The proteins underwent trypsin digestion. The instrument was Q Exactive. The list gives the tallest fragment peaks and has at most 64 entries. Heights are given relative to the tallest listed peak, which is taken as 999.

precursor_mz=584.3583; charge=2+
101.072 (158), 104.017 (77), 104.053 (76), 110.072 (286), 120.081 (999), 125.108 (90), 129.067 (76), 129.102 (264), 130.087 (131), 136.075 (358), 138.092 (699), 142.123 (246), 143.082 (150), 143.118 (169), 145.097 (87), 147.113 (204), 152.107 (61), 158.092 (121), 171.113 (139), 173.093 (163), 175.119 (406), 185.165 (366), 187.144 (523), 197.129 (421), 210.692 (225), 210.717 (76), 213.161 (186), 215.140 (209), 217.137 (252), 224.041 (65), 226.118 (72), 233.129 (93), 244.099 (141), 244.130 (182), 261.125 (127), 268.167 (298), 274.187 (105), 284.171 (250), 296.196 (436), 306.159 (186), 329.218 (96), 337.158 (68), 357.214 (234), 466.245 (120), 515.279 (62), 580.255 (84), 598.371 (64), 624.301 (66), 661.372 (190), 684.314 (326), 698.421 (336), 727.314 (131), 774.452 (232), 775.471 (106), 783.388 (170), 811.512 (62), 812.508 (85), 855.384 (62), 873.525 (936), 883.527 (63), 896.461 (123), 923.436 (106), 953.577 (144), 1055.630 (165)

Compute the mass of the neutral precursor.
Evaluating 2 × (m/z − 1.00728) gives 1166.702 Da.

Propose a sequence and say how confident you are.
LTAAITTVLHK (0.99)

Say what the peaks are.
  110.072 immonium H
  129.102 y1-H2O
  130.087 y1-NH3
  147.113 y1
  187.144 a2
  197.129 b2-H2O
  215.140 b2
  226.118 int(TAA-H2O)
  244.130 int(TAA)
  268.167 b3-H2O
  284.171 y2
  329.218 a4
  357.214 b4
  698.421 y6
  811.512 y7
  953.577 y9

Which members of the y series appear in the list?
y1, y2, y6, y7 and y9.

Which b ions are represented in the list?
b2 and b4.